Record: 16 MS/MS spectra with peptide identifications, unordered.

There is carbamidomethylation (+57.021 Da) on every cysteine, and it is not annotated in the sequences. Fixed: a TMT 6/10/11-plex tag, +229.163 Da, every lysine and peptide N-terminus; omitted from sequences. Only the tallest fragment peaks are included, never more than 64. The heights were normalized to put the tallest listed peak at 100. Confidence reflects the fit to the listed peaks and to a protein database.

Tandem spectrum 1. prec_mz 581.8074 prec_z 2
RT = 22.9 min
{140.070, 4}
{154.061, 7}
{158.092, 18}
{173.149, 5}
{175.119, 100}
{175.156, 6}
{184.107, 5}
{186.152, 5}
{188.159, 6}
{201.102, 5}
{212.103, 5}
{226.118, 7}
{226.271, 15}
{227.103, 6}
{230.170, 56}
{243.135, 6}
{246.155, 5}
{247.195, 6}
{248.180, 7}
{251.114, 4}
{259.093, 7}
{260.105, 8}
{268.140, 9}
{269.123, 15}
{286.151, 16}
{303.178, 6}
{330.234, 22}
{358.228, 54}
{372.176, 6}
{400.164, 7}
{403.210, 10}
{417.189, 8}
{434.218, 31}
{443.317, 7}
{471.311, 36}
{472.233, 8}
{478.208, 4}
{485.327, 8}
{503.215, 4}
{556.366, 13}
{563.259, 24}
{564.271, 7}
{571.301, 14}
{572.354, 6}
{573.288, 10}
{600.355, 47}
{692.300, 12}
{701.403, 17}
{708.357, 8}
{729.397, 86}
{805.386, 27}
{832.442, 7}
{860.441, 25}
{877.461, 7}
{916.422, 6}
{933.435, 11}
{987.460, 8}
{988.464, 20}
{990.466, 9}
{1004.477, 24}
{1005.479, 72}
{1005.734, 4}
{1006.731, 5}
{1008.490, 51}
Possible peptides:
- QIEEMQR | high
Assigned peaks:
158.092: y1-17
175.119: y1
230.170: tag ion
243.135: IE internal
259.093: EE internal
260.105: MQ internal
286.151: y2-17
303.178: y2
330.234: a1
358.228: b1
372.176: IEE internal
417.189: y3-17
434.218: y3
443.317: a2
471.311: b2
503.215: IEEM internal
563.259: y4
572.354: a3
573.288: p-17^2+
600.355: b3
692.300: y5
701.403: a4
729.397: b4
805.386: y6
832.442: a5
860.441: b5

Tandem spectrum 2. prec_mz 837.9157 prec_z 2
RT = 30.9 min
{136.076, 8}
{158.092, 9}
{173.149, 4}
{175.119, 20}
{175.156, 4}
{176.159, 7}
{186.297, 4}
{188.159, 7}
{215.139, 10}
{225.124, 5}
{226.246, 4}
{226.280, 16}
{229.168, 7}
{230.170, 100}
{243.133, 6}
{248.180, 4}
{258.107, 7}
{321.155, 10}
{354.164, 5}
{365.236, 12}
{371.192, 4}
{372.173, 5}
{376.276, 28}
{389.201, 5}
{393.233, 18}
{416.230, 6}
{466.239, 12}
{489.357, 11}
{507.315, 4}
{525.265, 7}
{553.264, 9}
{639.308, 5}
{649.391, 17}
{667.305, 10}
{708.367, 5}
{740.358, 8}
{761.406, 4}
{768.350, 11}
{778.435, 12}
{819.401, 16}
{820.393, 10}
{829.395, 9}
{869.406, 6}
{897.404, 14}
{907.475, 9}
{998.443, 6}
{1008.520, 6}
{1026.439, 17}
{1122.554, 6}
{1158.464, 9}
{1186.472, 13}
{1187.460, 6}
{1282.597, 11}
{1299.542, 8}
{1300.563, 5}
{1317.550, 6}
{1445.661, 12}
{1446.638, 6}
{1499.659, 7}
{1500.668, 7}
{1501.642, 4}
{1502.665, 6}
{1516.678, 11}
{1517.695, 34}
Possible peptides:
- YCNTEECLK | high
Assigned peaks:
136.076: imm Y
230.170: tag ion
365.236: a1
376.276: y1
393.233: b1
489.357: y2
525.265: a2
553.264: b2
639.308: a3
649.391: y3
667.305: b3
740.358: a4
761.406: y4-17
768.350: b4
778.435: y4
829.395: p-17^2+
869.406: a5
897.404: b5
907.475: y5
998.443: a6
1008.520: y6
1026.439: b6
1122.554: y7
1186.472: b7
1282.597: y8
1299.542: b8

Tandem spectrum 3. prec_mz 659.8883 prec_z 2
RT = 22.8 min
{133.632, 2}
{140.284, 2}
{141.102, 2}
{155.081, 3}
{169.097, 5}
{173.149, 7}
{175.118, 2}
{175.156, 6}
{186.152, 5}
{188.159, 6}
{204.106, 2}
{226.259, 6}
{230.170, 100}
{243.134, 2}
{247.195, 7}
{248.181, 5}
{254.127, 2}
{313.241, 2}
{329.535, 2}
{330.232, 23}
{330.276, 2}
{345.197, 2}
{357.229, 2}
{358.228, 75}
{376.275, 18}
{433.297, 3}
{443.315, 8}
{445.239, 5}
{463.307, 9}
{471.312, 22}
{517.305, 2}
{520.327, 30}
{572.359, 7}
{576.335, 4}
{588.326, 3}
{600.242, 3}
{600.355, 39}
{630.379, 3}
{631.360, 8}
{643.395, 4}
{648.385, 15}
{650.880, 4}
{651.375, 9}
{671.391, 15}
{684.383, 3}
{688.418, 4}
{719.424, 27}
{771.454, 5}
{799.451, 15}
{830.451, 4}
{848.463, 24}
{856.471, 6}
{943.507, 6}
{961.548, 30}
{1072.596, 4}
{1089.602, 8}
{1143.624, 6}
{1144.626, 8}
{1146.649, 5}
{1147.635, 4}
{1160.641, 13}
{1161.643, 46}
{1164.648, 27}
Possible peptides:
- QIEAQGSK | high
Assigned peaks:
230.170: tag ion
243.134: IE internal
330.232: a1
358.228: b1
376.275: y1
443.315: a2
463.307: y2
471.312: b2
520.327: y3
572.359: a3
600.355: b3
630.379: y4-18
631.360: y4-17
643.395: a4
648.385: y4
650.880: p-18^2+
651.375: p-17^2+
671.391: b4
719.424: y5
771.454: a5
799.451: b5
830.451: y6-18
848.463: y6
856.471: b6
943.507: b7
961.548: y7

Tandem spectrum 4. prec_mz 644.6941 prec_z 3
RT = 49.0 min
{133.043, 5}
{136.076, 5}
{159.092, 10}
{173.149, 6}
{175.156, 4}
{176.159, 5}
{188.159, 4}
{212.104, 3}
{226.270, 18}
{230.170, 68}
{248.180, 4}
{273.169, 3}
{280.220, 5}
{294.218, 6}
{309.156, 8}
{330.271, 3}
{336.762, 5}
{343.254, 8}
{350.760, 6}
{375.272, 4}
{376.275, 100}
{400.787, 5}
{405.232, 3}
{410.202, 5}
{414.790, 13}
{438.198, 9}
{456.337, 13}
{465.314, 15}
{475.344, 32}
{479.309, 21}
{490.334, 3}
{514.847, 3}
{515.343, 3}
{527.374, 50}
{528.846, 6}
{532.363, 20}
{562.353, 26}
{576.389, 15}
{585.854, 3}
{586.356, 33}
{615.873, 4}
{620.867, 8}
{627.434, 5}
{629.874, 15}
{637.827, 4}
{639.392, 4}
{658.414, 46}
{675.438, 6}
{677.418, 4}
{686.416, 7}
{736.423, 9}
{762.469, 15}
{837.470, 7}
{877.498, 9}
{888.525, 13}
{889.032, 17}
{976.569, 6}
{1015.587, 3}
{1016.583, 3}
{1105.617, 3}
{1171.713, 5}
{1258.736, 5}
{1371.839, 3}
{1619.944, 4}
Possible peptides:
- LLAMPPNETCTVK | high
Assigned peaks:
133.043: imm C(cam)
230.170: tag ion
309.156: PPN internal
343.254: b1
376.275: y1
438.198: PPNE internal
456.337: b2
475.344: y2
527.374: b3
576.389: y3
637.827: y9^2+
658.414: b4
736.423: y4
837.470: y5

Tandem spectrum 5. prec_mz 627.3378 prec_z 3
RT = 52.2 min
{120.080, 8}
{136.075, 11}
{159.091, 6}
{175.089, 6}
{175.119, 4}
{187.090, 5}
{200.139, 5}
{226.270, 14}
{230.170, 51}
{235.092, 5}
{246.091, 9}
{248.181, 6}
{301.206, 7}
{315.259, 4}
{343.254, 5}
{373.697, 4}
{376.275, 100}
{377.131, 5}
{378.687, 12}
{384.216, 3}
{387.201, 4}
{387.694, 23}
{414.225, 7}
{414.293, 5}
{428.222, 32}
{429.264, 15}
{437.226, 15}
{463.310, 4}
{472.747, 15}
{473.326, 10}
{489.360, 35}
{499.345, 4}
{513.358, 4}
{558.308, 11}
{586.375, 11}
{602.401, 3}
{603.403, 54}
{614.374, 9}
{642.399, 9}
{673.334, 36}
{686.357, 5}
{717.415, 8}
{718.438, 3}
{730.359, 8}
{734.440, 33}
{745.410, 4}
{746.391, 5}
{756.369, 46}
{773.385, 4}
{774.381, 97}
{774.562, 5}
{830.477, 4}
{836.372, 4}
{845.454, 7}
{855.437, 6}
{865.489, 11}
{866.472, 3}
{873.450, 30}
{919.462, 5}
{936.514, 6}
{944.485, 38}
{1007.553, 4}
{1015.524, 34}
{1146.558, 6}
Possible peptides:
- AQEDTVAAMMNIK | high
Assigned peaks:
230.170: tag ion
246.091: MN internal
301.206: b1
376.275: y1
377.131: MMN internal
429.264: b2
489.360: y2
558.308: b3
586.375: y3-17
603.403: y3
673.334: b4
717.415: y4-17
734.440: y4
756.369: b5-18
774.381: b5
845.454: a6
855.437: b6-18
865.489: y5
873.450: b6
936.514: y6
944.485: b7
1007.553: y7
1015.524: b8
1146.558: b9

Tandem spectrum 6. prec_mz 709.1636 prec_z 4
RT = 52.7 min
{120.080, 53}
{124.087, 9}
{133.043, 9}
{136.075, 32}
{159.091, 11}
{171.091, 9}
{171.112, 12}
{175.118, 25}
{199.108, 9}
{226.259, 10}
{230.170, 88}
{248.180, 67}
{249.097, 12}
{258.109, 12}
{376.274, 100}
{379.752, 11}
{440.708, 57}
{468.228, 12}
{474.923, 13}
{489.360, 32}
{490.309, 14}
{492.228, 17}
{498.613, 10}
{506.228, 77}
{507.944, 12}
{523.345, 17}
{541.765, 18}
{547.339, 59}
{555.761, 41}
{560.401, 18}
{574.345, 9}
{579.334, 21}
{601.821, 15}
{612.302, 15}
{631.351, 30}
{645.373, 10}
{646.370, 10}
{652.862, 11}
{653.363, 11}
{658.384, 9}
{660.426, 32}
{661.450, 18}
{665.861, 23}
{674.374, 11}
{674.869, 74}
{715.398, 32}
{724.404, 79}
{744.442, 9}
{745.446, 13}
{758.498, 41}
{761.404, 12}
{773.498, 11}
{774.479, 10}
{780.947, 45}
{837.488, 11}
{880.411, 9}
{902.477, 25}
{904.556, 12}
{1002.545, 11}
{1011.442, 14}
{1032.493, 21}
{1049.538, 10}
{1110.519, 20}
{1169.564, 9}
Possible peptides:
- KLSETEDSVIIIDSSPTALK | high
Assigned peaks:
230.170: tag ion
376.274: y1
379.752: y5^2+
489.360: y2
560.401: y3
631.351: b7^2+
661.450: y4
665.861: b8-18^2+
674.869: b8^2+
715.398: b9-18^2+
724.404: b9^2+
758.498: y5
780.947: b10^2+
837.488: b11^2+

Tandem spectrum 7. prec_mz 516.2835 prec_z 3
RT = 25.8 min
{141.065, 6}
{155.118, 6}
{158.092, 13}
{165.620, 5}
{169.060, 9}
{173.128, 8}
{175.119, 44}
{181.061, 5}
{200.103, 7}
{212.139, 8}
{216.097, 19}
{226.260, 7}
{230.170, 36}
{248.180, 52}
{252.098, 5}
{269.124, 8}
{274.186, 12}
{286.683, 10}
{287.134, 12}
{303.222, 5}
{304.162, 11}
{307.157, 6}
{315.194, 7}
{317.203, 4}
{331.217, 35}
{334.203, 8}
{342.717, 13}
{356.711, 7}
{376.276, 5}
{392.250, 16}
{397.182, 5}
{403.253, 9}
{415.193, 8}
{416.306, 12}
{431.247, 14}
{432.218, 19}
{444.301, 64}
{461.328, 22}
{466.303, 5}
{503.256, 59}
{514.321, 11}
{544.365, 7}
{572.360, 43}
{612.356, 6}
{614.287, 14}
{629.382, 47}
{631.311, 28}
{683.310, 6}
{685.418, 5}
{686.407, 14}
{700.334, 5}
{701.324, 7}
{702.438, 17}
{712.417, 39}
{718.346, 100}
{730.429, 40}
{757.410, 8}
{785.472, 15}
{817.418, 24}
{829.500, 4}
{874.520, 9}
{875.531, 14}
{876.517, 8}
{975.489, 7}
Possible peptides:
- TLQGTVSQAQER | high
Assigned peaks:
158.092: y1-17
175.119: y1
200.103: QA internal
216.097: SQ internal
230.170: tag ion
287.134: y2-17
303.222: a1
304.162: y2
307.157: y5-18^2+
331.217: b1
415.193: y3-17
416.306: a2
432.218: y3
444.301: b2
503.256: y4
544.365: a3
572.360: b3
612.356: b4-17
614.287: y5-17
629.382: b4
631.311: y5
700.334: y6-18
701.324: y6-17
702.438: a5
712.417: b5-18
718.346: y6
730.429: b5
817.418: y7
829.500: b6
975.489: y9

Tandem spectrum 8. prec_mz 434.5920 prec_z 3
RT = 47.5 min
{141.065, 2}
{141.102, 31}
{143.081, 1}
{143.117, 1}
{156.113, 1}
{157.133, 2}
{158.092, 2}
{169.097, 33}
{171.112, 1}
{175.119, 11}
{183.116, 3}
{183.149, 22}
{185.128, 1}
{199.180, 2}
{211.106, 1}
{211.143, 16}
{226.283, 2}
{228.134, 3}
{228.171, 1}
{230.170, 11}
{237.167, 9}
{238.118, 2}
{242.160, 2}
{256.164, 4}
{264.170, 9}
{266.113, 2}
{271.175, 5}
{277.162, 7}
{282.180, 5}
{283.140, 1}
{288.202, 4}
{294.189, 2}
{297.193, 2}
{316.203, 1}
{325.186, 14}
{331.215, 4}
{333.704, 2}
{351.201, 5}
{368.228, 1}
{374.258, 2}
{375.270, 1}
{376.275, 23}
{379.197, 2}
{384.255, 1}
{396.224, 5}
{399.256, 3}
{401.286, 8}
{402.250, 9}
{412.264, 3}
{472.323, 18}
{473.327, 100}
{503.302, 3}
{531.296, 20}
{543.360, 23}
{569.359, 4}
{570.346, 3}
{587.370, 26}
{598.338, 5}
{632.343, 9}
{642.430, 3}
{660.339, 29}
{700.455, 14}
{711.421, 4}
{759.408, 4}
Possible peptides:
- TAEEVAALIR | high
Assigned peaks:
158.092: y1-17
175.119: y1
230.170: tag ion
256.164: AAL internal
271.175: y2-17
288.202: y2
331.215: b1
374.258: a2
401.286: y3
402.250: b2
472.323: y4
503.302: a3
531.296: b3
543.360: y5
632.343: a4
642.430: y6
660.339: b4
759.408: b5

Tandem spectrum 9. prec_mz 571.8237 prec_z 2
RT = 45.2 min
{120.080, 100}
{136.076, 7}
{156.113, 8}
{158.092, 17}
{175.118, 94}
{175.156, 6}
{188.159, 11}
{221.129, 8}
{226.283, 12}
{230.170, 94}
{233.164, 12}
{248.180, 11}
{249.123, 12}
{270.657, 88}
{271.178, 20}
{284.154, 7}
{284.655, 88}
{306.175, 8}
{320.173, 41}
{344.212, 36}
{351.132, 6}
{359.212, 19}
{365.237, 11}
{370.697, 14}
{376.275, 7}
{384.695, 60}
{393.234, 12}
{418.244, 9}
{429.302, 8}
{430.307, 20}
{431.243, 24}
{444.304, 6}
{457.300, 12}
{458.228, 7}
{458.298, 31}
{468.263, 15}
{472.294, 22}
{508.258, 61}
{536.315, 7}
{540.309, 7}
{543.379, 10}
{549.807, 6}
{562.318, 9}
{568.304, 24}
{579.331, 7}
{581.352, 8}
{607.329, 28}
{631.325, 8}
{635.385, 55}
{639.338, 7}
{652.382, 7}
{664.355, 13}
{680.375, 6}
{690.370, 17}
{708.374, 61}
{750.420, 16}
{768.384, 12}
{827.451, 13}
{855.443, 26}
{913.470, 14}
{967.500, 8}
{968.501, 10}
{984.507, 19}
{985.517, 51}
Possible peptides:
- YDVTFLR | high
Assigned peaks:
120.080: imm F
136.076: imm Y
158.092: y1-17
175.118: y1
230.170: tag ion
271.178: y2-17
365.237: a1
393.234: b1
418.244: y3-17
508.258: b2
536.315: y4
579.331: a3
607.329: b3
635.385: y5
680.375: a4
690.370: b4-18
708.374: b4
827.451: a5
855.443: b5

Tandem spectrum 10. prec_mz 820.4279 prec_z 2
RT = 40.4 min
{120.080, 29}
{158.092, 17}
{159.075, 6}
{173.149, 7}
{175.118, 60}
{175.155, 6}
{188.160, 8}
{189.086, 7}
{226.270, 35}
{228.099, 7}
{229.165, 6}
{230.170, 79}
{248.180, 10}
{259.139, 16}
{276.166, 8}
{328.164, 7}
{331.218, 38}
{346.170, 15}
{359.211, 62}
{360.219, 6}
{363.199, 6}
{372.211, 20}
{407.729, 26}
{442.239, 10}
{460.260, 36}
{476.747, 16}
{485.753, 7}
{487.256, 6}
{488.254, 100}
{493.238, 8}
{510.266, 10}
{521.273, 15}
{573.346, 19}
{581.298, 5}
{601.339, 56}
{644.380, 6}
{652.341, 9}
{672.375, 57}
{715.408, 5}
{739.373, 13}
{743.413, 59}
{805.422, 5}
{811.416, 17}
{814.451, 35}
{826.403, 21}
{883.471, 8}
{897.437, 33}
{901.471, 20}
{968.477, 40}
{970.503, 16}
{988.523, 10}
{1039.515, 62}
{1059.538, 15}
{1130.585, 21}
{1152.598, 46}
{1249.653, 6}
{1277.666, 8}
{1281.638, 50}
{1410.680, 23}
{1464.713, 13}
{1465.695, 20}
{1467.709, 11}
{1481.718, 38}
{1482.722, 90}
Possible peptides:
- EELAAASSAAFSTR | high
Assigned peaks:
120.080: imm F
158.092: y1-17
159.075: AS internal
175.118: y1
189.086: ST internal
230.170: tag ion
259.139: y2-17
276.166: y2
331.218: a1
346.170: y3-17
359.211: b1
363.199: y3
460.260: a2
488.254: b2
493.238: y4-17
510.266: y4
573.346: a3
581.298: y5
601.339: b3
644.380: a4
652.341: y6
672.375: b4
739.373: y7
743.413: b5
811.416: p-18^2+
814.451: b6
826.403: y8
883.471: b7-18
897.437: y9
901.471: b7
968.477: y10
970.503: b8-18
988.523: b8
1039.515: y11
1059.538: b9
1130.585: b10
1152.598: y12
1249.653: a11
1277.666: b11
1281.638: y13

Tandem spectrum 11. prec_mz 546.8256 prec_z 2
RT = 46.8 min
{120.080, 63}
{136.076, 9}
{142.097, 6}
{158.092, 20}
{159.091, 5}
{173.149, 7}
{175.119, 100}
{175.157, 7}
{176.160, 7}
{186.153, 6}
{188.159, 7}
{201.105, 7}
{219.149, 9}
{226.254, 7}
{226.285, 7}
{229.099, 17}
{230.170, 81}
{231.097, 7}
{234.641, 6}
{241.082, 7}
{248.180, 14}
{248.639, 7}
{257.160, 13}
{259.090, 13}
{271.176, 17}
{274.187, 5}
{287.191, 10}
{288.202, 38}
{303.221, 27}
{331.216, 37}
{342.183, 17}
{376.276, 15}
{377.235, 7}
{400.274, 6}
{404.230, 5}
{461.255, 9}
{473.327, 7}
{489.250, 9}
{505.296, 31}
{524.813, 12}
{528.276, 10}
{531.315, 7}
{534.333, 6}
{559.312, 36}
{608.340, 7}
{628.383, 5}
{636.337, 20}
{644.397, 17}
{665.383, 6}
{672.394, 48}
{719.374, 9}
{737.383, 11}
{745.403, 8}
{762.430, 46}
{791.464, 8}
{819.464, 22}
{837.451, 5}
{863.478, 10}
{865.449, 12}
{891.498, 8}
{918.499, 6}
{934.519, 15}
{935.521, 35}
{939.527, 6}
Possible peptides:
- TPMLFVR | high
Assigned peaks:
120.080: imm F
158.092: y1-17
175.119: y1
201.105: PM-28 internal
229.099: PM internal
230.170: tag ion
257.160: y2-17
274.187: y2
303.221: a1
331.216: b1
342.183: PML internal
400.274: a2
404.230: y3-17
489.250: PMLF internal
531.315: a3
534.333: y4
559.312: b3
644.397: a4
665.383: y5
672.394: b4
745.403: y6-17
762.430: y6
791.464: a5
819.464: b5

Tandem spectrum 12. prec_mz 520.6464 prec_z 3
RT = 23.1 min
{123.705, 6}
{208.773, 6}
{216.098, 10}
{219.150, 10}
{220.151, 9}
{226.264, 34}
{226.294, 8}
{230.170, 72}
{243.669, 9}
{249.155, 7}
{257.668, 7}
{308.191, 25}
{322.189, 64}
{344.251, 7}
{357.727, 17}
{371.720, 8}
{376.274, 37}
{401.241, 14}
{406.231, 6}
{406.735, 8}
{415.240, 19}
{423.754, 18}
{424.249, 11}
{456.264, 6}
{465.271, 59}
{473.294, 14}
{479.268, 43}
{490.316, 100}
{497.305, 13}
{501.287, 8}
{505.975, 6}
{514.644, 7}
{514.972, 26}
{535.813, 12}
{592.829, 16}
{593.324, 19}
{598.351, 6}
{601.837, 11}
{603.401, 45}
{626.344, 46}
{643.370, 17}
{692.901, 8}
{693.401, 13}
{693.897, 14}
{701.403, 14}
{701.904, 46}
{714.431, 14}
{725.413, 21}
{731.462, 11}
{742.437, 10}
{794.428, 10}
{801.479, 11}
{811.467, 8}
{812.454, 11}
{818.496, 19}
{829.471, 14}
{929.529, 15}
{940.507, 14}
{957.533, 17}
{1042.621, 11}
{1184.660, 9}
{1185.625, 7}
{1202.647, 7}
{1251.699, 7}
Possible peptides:
- RQEVSQLNK | high
Assigned peaks:
216.098: SQ internal
230.170: tag ion
249.155: b2-17^2+
257.668: b2^2+
322.189: b3^2+
357.727: y4-17^2+
371.720: b4^2+
376.274: y1
401.241: y5-17^2+
406.231: b5-18^2+
415.240: b5^2+
473.294: y2-17
479.268: b6^2+
490.316: y2
497.305: b2-17
514.644: p-18^3+
514.972: p-17^3+
535.813: b7^2+
592.829: b8^2+
603.401: y3
626.344: b3-17
643.370: b3
714.431: y4-17
725.413: b4-17
731.462: y4
742.437: b4
801.479: a5
811.467: b5-18
812.454: b5-17
818.496: y5
829.471: b5
929.529: a6
940.507: b6-17
957.533: b6
1184.660: b8

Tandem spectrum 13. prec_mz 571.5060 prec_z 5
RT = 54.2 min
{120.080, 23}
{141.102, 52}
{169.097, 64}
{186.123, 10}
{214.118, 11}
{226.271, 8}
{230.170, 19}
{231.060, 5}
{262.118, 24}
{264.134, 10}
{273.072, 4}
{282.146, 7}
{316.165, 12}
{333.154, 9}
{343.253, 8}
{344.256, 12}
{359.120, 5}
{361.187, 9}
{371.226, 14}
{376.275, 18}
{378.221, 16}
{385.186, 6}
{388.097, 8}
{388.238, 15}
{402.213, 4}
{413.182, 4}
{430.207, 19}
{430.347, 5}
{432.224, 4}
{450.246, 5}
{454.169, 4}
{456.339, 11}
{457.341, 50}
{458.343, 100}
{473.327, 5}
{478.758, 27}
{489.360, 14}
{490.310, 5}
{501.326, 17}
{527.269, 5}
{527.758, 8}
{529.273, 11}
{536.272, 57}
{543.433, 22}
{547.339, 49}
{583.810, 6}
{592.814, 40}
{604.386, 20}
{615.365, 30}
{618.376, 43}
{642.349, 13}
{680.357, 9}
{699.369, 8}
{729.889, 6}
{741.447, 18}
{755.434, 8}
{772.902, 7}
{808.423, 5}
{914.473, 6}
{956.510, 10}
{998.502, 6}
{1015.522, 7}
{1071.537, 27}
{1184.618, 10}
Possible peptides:
- ASLNPSDTPPSVVNEDFLHDLK | high
Assigned peaks:
120.080: imm F
230.170: tag ion
264.134: PPS-18 internal
282.146: PPS internal
359.120: NED internal
371.226: y4^2+
376.275: y1
388.238: b2
473.327: a3
489.360: y2
501.326: b3
604.386: y3
615.365: b4
680.357: y9^2+
729.889: y10^2+
741.447: y4
914.473: b7
998.502: b8-17
1015.522: b8
1071.537: y17^2+

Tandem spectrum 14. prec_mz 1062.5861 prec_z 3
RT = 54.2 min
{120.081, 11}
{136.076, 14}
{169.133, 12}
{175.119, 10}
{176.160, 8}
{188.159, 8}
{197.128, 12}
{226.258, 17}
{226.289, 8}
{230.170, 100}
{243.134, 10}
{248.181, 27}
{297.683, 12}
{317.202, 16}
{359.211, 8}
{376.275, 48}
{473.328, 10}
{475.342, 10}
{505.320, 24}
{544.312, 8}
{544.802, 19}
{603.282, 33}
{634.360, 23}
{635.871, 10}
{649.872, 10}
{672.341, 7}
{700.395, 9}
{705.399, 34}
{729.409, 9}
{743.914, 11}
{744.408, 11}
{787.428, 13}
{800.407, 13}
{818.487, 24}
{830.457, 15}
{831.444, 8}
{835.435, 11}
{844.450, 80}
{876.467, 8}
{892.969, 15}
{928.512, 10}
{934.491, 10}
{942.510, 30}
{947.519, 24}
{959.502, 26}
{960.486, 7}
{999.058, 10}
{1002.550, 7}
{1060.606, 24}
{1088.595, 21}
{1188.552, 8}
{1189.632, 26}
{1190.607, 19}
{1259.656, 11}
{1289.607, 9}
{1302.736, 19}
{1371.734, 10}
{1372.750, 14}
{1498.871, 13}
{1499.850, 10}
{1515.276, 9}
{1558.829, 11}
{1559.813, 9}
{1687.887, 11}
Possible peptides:
- EEDQKPLTSSNPVLELELAEEK | high
Assigned peaks:
169.133: PV-28 internal
197.128: PV internal
230.170: tag ion
243.134: LE internal
359.211: b1
376.275: y1
505.320: y2
544.802: b5^2+
603.282: b3
634.360: y3
649.872: b7^2+
700.395: b8^2+
705.399: y4
743.914: b9^2+
787.428: b10^2+
818.487: y5
835.435: b11-18^2+
844.450: b11^2+
892.969: b12^2+
942.510: b13^2+
947.519: y6
999.058: b14^2+
1060.606: y7
1088.595: b5
1302.736: y9
1498.871: y11
1687.887: b11

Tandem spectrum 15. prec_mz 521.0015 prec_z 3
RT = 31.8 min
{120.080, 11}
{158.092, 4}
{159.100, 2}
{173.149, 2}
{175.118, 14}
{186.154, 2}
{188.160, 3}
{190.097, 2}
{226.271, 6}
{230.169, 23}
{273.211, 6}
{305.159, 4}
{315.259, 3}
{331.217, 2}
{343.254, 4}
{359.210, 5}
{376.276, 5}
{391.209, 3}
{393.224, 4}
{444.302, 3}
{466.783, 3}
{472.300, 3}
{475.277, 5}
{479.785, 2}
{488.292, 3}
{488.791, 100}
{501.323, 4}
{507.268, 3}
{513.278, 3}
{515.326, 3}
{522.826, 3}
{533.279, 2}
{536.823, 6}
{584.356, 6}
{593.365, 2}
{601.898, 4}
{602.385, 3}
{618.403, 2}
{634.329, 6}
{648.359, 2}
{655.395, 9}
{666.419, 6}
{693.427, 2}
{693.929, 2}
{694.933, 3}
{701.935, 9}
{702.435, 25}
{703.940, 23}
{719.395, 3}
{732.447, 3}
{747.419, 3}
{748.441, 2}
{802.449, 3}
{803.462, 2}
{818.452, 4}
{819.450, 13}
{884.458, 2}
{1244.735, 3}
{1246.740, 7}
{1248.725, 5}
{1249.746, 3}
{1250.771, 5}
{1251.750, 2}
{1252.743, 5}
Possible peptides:
- ELKNEIK | fairly high
Assigned peaks:
230.169: tag ion
331.217: a1
359.210: b1
376.276: y1
444.302: a2
472.300: b2
515.326: p-17^3+
536.823: b5^2+
584.356: b6-18^2+
593.365: b6^2+
601.898: y6^2+
618.403: y3
732.447: y4

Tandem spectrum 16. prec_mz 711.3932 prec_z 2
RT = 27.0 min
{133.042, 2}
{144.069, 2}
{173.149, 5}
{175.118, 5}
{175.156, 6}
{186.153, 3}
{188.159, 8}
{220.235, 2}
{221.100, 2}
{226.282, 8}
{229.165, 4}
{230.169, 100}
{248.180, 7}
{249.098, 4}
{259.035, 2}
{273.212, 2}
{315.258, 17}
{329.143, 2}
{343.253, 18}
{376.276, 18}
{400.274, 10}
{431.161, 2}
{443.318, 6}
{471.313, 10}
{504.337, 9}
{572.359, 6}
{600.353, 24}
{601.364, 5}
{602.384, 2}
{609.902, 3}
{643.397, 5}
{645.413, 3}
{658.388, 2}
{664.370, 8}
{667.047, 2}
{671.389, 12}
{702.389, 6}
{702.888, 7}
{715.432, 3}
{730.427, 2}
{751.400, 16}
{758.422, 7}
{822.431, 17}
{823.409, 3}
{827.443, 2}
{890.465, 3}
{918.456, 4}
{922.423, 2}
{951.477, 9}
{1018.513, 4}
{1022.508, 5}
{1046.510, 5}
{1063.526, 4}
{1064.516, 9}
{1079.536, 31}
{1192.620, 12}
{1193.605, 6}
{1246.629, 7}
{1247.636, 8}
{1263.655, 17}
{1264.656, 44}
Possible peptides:
- LGAEASCQK | high
Assigned peaks:
133.042: imm C(cam)
230.169: tag ion
315.258: a1
329.143: GAEA internal
343.253: b1
376.276: y1
400.274: b2
443.318: a3
471.313: b3
504.337: y2
572.359: a4
600.353: b4
643.397: a5
664.370: y3
671.389: b5
702.389: p-18^2+
702.888: p-17^2+
730.427: a6
751.400: y4
758.422: b6
822.431: y5
890.465: a7
918.456: b7
951.477: y6
1018.513: a8
1022.508: y7
1046.510: b8
1079.536: y8

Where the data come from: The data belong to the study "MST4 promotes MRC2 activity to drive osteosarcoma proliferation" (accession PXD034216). Sample organism: Homo sapiens. Cell pellets lysed in SDT buffer, FASP trypsin digestion, TMT 6-plex labelling, high-pH reverse-phase fractionation, nanoLC C18 separation, Orbitrap data-dependent top10 HCD acquisition in positive mode. Sample conditions: strain: SaOS-2; material: osteosarcoma cells; tmt mix: MST4 overexpression and empty vector control, three replicates each. Proteins were proteolysed with trypsin. Recorded with HCD fragmentation (instrument: Orbitrap Fusion).